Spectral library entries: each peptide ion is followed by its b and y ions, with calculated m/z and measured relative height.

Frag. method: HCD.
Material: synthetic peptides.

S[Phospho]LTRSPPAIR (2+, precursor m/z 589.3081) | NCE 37
* 175.1190	79 (y1)
* 277.1765	5 (y5²⁺)
* 288.2030	2 (y2)
* 398.7430	8 (y7²⁺)
* 449.2669	12 (y8²⁺)
* 456.2929	8 (y4)
* 505.8089	100 (y9²⁺)
* 553.3456	61 (y5)
* 640.3777	53 (y6)

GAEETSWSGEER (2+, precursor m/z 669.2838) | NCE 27
* 129.0659	36 (b2)
* 175.1190	7 (y1)
* 258.1085	34 (b3)
* 304.1616	16 (y2)
* 382.1721	2 (y6²⁺)
* 387.1510	19 (b4)
* 433.2041	5 (y3)
* 476.2120	3 (y8²⁺)
* 488.1987	19 (b5)
* 490.2256	44 (y4)
* 540.7333	1 (y9²⁺)
* 575.2308	9 (b6)
* 577.2576	100 (y5)
* 605.2546	5 (y10²⁺)
* 761.3101	4 (b7)
* 763.3369	73 (y6)
* 848.3421	3 (b8)
* 850.3690	98 (y7)
* 951.4166	88 (y8)
* 1080.4592	37 (y9)
* 1209.5018	6 (y10)

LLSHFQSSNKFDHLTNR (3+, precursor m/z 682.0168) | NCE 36
* 175.1190	21 (y1)
* 227.1754	17 (b2)
* 289.1619	8 (y2)
* 314.2074	2 (b3)
* 320.6799	18 (y5²⁺)
* 378.1934	6 (y6²⁺)
* 390.2096	38 (y3)
* 450.7323	4 (b8²⁺)
* 451.2664	9 (b4)
* 451.7276	6 (y7²⁺)
* 503.2936	42 (y4)
* 515.7751	7 (y8²⁺)
* 572.7965	4 (y9²⁺)
* 598.3348	9 (b5)
* 616.3126	5 (y10²⁺)
* 640.3525	100 (y5)
* 659.8286	15 (y11²⁺)
* 723.8578	8 (y12²⁺)
* 726.3933	6 (b6)
* 755.3795	44 (y6)
* 771.3784	3 (b13²⁺)
* 797.3920	30 (y13²⁺)
* 813.4254	2 (b7)
* 865.9215	6 (y14²⁺)
* 900.4574	13 (b8)
* 902.4479	37 (y7)
* 909.4375	8 (y15²⁺)
* 1014.5003	3 (b9)
* 1030.5428	8 (y8)
* 1144.5858	5 (y9)
* 1231.6178	6 (y10)
* 1318.6498	10 (y11)
* 1446.7084	4 (y12)
* 1593.7769	2 (y13)

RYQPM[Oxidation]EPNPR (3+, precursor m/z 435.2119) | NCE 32
* 175.1190	5 (y1)
* 224.6188	9 (b3²⁺)
* 242.1373	8 (y4²⁺)
* 272.1717	16 (y2)
* 273.1452	6 (b4²⁺)
* 320.1717	14 (b2)
* 386.2146	8 (y3)
* 428.7027	7 (y7²⁺)
* 448.2303	100 (b3)
* 483.2674	90 (y4)
* 612.3100	20 (y5)
* 692.3185	7 (b5)
* 759.3454	5 (y6)
* 821.3610	2 (b6)
* 856.3982	1 (y7)

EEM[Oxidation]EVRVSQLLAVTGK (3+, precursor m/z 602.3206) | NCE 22
* 204.1343	7 (y2)
* 259.0925	9 (b2)
* 294.6894	11 (y6²⁺)
* 305.1819	12 (y3)
* 351.2314	9 (y7²⁺)
* 395.6736	2 (b6²⁺)
* 404.2504	23 (y4)
* 406.1279	3 (b3)
* 415.2607	8 (y8²⁺)
* 458.7767	8 (y9²⁺)
* 475.2875	77 (y5)
* 488.7238	4 (b8²⁺)
* 552.7531	7 (b9²⁺)
* 586.3615	100 (y11²⁺)
* 588.3715	76 (y6)
* 609.2952	12 (b10²⁺)
* 635.8957	33 (y12²⁺)
* 665.8372	3 (b11²⁺)
* 700.4170	45 (y13²⁺)
* 701.4556	49 (y7)
* 773.9347	45 (y14²⁺)
* 829.5142	26 (y8)
* 916.5462	15 (y9)

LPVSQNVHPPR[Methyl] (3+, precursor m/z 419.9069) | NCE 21
* 211.1441	13 (b2)
* 383.2401	26 (y3)
* 431.2381	3 (y7²⁺)
* 438.2403	6 (b8²⁺)
* 474.7541	52 (y8²⁺)
* 520.2990	10 (y4)
* 524.2883	90 (y9²⁺)
* 572.8147	100 (y10²⁺)

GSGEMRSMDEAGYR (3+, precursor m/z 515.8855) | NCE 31
* 145.0608	15 (b2)
* 175.1190	7 (y1)
* 233.6241	1 (y4²⁺)
* 331.1248	1 (b4)
* 338.1823	2 (y2)
* 395.2037	20 (y3)
* 466.2408	22 (y4)
* 542.7457	7 (y9²⁺)
* 595.2834	15 (y5)
* 608.2659	45 (y10²⁺)
* 618.2664	1 (b6)
* 672.7872	17 (y11²⁺)
* 701.2979	100 (y12²⁺)
* 705.2985	2 (b7)
* 710.3104	14 (y6)
* 744.8139	1 (y13²⁺)
* 836.3389	2 (b8)
* 928.3829	2 (y8)
* 951.3659	2 (b9)

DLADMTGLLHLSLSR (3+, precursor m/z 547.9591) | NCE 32
* 175.1190	7 (y1)
* 229.1183	66 (b2)
* 262.1510	10 (y2)
* 300.1554	10 (b3)
* 356.7086	11 (y6²⁺)
* 375.2350	6 (y3)
* 413.2507	7 (y7²⁺)
* 415.1823	6 (b4)
* 462.2671	29 (y4)
* 469.7927	5 (y8²⁺)
* 498.3035	25 (y9²⁺)
* 548.8273	43 (y10²⁺)
* 575.3511	35 (y5)
* 614.3475	38 (y11²⁺)
* 671.8610	51 (y12²⁺)
* 707.3796	100 (y13²⁺)
* 712.4100	63 (y6)
* 825.4941	47 (y7)
* 938.5782	9 (y8)
* 995.5997	30 (y9)
* 1096.6473	15 (y10)
* 1227.6877	2 (y11)

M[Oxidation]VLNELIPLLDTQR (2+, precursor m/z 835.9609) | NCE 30
* 247.1111	28 (b2)
* 360.1952	27 (b3)
* 474.2381	5 (b4)
* 478.2822	2 (y8²⁺)
* 603.2807	21 (b5)
* 632.3362	12 (y5)
* 716.3647	6 (b6)
* 745.4203	7 (y6)
* 842.4730	3 (y7)
* 955.5571	100 (y8)
* 1068.6411	21 (y9)
* 1197.6837	11 (y10)
* 1311.7267	22 (y11)
* 1424.8108	13 (y12)

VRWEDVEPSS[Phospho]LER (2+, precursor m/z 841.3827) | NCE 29
* 175.1190	33 (y1)
* 256.1768	17 (b2)
* 304.1616	9 (y2)
* 417.2456	23 (y3)
* 571.2987	18 (b4)
* 686.3256	100 (b5)
* 768.3287	43 (y6)
* 785.3940	18 (b6)
* 897.3713	10 (y7)
* 914.4366	99 (b7)
* 996.4398	26 (y8)
* 1098.5215	5 (b9)
* 1111.4667	8 (y9)
* 1426.5886	7 (y11)
* 1507.6465	7 (b12)